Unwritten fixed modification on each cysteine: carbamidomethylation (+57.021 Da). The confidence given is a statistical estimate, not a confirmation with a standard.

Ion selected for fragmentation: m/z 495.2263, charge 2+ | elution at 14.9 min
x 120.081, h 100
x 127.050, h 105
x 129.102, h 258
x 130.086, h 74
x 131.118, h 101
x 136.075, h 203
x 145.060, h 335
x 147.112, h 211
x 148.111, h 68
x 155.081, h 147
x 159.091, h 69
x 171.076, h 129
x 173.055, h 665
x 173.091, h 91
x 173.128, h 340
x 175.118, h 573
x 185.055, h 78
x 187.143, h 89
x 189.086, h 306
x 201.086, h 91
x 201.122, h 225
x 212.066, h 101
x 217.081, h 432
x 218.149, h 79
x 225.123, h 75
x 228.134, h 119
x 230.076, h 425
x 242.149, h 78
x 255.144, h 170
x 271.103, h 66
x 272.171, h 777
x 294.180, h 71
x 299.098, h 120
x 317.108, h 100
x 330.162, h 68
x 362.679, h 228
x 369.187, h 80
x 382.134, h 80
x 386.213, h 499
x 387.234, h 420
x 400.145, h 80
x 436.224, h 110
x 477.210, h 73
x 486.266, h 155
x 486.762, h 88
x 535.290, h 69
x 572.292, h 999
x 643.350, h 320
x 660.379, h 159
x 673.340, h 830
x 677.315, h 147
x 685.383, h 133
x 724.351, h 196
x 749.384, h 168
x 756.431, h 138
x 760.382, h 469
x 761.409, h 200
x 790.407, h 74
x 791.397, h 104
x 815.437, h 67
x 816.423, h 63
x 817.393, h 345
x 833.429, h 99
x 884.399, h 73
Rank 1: DGGSTWNPR (0.99)
Formula: C41H60N14O15
Residues the ladder does not order: D1-G2
Peaks accounted for: [(145.060, "a2"), (159.091, "immonium W"), (171.076, "ST-H2O internal"), (173.055, "b2"), (175.118, "y1"), (189.086, "ST internal"), (212.066, "b3-H2O"), (230.076, "b3"), (255.144, "y2-NH3"), (272.171, "y2"), (299.098, "b4-H2O"), (317.108, "b4"), (369.187, "y3-NH3"), (386.213, "y3"), (400.145, "b5-H2O"), (572.292, "y4"), (673.340, "y5"), (817.393, "y7")]

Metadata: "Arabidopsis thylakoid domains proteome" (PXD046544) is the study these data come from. The sample comes from Arabidopsis thaliana. Thylakoids from rosettes solubilised with digitonin, fractions pelleted by differential centrifugation; short SDS-PAGE, in-gel trypsin digestion; C18 nanoLC 60 min gradient, Q Exactive HF data-dependent MS/MS, iRT peptides spiked. Recorded for this sample: strain: Col-0; genotype: wild type; material: thylakoid stroma lamellae fraction. Protease: trypsin. For these spectra the fragmentation method was HCD.